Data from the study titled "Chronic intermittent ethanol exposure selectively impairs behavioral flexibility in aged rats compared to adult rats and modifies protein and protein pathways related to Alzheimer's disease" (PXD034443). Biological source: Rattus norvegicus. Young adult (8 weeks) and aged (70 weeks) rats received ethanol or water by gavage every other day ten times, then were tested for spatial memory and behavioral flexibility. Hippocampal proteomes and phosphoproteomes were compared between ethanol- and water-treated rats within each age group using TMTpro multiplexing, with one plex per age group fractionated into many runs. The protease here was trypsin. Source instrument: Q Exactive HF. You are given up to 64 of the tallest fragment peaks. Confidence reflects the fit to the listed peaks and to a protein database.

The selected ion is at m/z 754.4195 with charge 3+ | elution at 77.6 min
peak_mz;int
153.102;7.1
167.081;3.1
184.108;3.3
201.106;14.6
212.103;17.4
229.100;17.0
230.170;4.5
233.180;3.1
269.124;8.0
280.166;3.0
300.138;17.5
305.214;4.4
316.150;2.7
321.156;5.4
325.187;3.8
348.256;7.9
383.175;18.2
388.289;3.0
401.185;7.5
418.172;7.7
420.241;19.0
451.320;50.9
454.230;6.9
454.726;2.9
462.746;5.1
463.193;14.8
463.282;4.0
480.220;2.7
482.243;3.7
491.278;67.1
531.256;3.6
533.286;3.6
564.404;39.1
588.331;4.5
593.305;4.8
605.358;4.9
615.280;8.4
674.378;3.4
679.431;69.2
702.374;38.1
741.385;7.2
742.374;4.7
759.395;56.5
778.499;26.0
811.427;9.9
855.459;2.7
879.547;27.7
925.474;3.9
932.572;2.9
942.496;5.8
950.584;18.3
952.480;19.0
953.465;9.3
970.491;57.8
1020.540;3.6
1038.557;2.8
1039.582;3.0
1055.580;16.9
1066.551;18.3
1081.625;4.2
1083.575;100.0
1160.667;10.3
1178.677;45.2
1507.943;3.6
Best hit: (tmtpro)-DAPNGPNLPMATVDIK(tmtpro), probability 99%
Chemical formula: C87[13C]14H167N21[15N]4O30S
Error: -0.7 ppm
Intensity explained: 86%
Cleavages seen: 14 of 15
Residues the ladder does not order: P6-N7
Fragment ions: 184.108 internal-PN-CO, 201.106 internal-PM-CO, 212.103 internal-PN, 229.100 internal-PM, 269.124 internal-PNG, 300.138 internal-PMA, 305.214 cleaved tag, 316.150 internal-TVD, 325.187 internal-PNL, 401.185 internal-PMAT, 420.241 b1, 451.320 y1, 463.282 a2, 480.220 internal-PNGPN, 491.278 b2, 564.404 y2, 588.331 b3, 593.305 internal-PNGPNL, 615.280 internal-PMATVD, 674.378 a4, 679.431 y3, 702.374 b4, 741.385 b5-H2O, 742.374 b5-NH3, 759.395 b5, 778.499 y4, 879.547 y5, 932.572 y6-H2O, 942.496 a7, 950.584 y6, 952.480 b7-H2O, 953.465 b7-NH3, 970.491 b7, 1055.580 a8, 1066.551 b8-NH3, 1081.625 y7, 1083.575 b8, 1160.667 y8-H2O, 1178.677 y8